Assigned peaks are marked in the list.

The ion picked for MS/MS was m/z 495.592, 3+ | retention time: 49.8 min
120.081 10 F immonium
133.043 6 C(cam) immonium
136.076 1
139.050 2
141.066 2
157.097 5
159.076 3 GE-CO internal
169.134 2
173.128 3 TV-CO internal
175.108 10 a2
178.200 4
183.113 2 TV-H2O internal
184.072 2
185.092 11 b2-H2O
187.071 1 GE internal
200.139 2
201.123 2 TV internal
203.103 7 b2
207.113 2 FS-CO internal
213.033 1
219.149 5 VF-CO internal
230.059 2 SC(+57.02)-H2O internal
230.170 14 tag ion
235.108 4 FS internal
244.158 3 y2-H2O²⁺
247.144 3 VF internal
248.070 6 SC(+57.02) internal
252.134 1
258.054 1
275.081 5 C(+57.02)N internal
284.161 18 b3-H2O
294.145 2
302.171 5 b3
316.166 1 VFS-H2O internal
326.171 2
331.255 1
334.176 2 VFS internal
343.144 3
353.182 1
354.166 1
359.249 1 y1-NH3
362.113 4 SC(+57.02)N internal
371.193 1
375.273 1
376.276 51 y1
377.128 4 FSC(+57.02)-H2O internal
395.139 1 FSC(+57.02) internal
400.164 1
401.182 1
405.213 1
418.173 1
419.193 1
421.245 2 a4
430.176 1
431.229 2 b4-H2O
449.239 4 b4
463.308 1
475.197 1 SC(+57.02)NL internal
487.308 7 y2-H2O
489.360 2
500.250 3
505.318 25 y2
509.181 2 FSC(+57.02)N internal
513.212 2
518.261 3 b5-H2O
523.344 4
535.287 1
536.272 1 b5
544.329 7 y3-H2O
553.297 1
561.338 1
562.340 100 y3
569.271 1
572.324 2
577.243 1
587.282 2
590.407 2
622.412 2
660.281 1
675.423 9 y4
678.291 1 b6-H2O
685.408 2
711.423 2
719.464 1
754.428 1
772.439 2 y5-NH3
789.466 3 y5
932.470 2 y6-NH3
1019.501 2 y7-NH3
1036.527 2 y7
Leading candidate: TTVFSC(+57.02)NLGEK(+229.16)
Reliability: confident
PTMs: carbamidomethylation on C6 and a TMT 6/10/11-plex tag on K11
Elemental formula: C61[13C]4H106N15[15N]O21S
Intensity explained: 83%
Order taken from the database: none

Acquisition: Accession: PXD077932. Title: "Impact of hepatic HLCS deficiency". The biological material was derived from Mus musculus. Sample conditions: run type: fraction series; material: liver; genotype: Hlcs floxed; time: 24 h fasted; tmt mix: eGFP-injected control and iCre-injected Hlcs liver knockout; fraction: 16. Digest: trypsin. Fragmentation was carried out by HCD, with Orbitrap Fusion Lumos as the instrument.